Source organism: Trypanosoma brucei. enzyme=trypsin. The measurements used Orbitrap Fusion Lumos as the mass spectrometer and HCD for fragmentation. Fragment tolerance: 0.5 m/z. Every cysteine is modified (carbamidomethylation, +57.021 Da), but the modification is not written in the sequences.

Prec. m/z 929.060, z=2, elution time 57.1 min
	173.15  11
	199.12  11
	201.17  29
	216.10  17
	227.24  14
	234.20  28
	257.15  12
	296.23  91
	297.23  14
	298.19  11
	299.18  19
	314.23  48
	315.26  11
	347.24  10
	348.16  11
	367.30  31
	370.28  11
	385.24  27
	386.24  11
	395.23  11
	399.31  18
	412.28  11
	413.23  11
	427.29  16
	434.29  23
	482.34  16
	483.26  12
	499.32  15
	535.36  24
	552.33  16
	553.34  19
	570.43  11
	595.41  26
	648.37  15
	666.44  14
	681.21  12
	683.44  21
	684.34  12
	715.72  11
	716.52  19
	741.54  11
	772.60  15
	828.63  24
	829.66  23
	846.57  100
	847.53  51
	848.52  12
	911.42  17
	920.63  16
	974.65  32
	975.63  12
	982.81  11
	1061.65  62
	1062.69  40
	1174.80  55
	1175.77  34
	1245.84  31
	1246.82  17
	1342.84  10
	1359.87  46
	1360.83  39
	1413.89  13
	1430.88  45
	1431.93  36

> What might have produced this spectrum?
- LSLLANALSKPTLTSLSK, 99%

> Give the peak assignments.
234.20,y2
347.24,y3
434.29,y4
535.36,y5
648.37,y6
846.57,y8
974.65,y9
1061.65,y10
1174.80,y11
1245.84,y12
1359.87,y13
1430.88,y14
772.60,y15^2+
201.17,b2
314.23,b3
427.29,b4
683.44,b7
216.10,y2-H2O
1342.84,y13-NH3
1413.89,y14-NH3
296.23,b3-H2O
595.41,b6-NH3
666.44,b7-NH3
173.15,a2
399.31,a4
684.34,b7 13C
847.53,y8 13C
975.63,y9 13C
1062.69,y10 13C
1175.77,y11 13C
1246.82,y12 13C
1360.83,y13 13C
1431.93,y14 13C

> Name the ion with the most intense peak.
The annotation at m/z 846.57 is y8, which stands for the last 8 residues (PTLTSLSK), charge 1+.

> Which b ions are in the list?
b2, b3, b4 and b7.